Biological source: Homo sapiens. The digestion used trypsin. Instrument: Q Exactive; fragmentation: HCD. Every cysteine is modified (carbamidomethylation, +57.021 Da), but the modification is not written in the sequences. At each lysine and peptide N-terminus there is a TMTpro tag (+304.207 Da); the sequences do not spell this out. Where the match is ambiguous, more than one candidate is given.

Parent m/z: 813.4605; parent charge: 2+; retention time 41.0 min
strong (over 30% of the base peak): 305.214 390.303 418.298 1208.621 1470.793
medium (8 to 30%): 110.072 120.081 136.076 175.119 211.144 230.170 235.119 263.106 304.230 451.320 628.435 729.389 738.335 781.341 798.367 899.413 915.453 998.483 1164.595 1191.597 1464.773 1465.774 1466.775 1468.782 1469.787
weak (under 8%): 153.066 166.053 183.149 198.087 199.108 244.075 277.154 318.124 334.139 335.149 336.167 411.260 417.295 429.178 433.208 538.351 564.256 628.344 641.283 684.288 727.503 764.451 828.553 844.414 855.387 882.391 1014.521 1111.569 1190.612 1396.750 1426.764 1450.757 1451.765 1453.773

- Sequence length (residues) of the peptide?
  The peptide is 11 residues long.

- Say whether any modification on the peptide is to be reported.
  None.

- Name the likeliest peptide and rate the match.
  #1 LPLVTPHTQCR: 0.99

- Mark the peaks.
  110.072 [immonium H], 175.119 [y1], 183.149 [internal PL-CO], 199.108 [internal TP], 211.144 [internal PL], 235.119 [internal PH], 305.214 [whole tag], 318.124 [y2-NH3], 335.149 [y2], 336.167 [internal TPH], 390.303 [a1], 411.260 [internal PLVT], 418.298 [b1], 564.256 [y4], 628.435 [b3], 684.288 [y5-NH3], 727.503 [b4], 781.341 [y6-NH3], 798.367 [y6], 828.553 [b5], 882.391 [y7-NH3], 899.413 [y7], 998.483 [y8], 1111.569 [y9], 1190.612 [y10-H2O], 1191.597 [y10-NH3], 1208.621 [y10]